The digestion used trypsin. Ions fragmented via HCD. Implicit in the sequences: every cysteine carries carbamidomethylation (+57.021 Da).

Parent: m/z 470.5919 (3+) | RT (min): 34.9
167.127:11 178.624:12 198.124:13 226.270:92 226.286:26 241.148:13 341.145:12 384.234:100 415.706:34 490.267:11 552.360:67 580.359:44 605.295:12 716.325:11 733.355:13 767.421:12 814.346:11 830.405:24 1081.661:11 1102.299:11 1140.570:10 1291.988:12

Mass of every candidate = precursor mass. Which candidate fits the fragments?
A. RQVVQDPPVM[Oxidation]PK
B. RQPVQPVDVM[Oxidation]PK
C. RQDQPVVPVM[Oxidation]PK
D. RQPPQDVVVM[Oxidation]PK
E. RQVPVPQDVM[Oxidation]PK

Choose E, RQVPVPQDVM[Oxidation]PK.

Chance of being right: 98%
Assignments: 241.148: b4 2+, 341.145: internal PQD, 384.234: b3, 415.706: y7 2+, 490.267: y4, 552.360: a5, 580.359: b5, 605.295: y5, 716.325: y6-NH3, 733.355: y6, 830.405: y7